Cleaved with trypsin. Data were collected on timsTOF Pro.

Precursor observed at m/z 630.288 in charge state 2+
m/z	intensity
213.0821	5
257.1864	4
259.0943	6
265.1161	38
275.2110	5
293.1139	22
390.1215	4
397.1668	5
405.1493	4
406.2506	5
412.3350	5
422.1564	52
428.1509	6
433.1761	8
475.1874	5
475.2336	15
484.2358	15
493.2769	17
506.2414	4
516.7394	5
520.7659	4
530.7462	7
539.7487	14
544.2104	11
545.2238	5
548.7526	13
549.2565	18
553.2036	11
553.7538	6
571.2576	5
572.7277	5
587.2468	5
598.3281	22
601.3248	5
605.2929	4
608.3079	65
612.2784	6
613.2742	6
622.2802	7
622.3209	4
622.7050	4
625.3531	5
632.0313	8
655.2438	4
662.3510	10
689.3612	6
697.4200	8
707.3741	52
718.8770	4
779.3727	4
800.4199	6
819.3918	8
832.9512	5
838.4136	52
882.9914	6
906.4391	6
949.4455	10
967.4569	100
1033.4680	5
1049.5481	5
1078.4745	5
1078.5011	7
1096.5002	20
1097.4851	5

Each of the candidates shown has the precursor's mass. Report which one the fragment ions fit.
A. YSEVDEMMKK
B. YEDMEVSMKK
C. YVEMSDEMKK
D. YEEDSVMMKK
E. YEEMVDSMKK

E, that is, YEEMVDSMKK. Matched b and y ions: 4 for A, 8 for B, 4 for C, 9 for D and 13 for E.

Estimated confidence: confident, 99%
Fragment annotation: [(275.2110, "y2"), (406.2506, "y3"), (493.2769, "y4"), (608.3079, "y5"), (707.3741, "y6"), (838.4136, "y7"), (967.4569, "y8"), (484.2358, "y8^2"), (1096.5002, "y9"), (548.7526, "y9^2"), (293.1139, "b2"), (422.1564, "b3"), (553.2036, "b4"), (689.3612, "y6-18"), (949.4455, "y8-18"), (475.2336, "y8-18^2"), (1078.5011, "y9-18"), (539.7487, "y9-18^2"), (265.1161, "a2"), (259.0943, "int(EE)"), (433.1761, "int(MVDS)"), (475.1874, "int(EMVD)")]